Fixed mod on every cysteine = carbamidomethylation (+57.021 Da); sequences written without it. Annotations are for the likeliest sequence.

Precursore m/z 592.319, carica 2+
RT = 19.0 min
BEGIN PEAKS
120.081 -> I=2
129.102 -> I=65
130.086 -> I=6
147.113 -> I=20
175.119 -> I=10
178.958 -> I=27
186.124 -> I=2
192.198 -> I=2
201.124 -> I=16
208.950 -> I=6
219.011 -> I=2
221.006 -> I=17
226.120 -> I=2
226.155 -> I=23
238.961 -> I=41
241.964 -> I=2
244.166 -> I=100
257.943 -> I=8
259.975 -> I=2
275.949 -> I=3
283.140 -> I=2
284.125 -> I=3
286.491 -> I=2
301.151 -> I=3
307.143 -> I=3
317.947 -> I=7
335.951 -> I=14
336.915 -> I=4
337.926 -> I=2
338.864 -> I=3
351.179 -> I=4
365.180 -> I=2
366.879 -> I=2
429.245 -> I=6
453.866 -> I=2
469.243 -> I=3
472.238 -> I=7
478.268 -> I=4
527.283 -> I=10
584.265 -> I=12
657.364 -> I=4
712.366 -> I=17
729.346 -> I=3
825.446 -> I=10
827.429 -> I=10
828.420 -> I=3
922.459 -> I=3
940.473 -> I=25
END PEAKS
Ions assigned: y1-H2O = 129.102 | y1-NH3 = 130.086 | y1 = 147.113 | int(GK) = 186.124 | a2 = 201.124 | y2-H2O = 226.155 | y2 = 244.166 | int(PAD) = 284.125 | int(KDG) = 301.151 | int(KDGK) = 429.245 | b4 = 472.238 | y9²⁺ = 478.268 | y5 = 527.283 | b6 = 657.364 | b8 = 825.446 | y8 = 827.429 | b9-H2O = 922.459 | b9 = 940.473
Putative peptide: DLKDGKPADPK
Chance of being right: 99%
Alternative assignments: n/a
Theoretical neutral mass: 1182.6245 Da; Stretches of unproven order: D1-L2, G5-K6, P7-A8

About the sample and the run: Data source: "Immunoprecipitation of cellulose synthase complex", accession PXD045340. The sample analysed here came from Arabidopsis thaliana. Experimental condition: material: seedlings; genotype: expressing LTi6b-GFP; treatment: control bait LTi6b-GFP; time: 10 days old; extract: GFP-Trap immunoprecipitation, on-bead trypsin digest. Proteins were cut into peptides with trypsin. Instrument and fragmentation method: Q Exactive, HCD.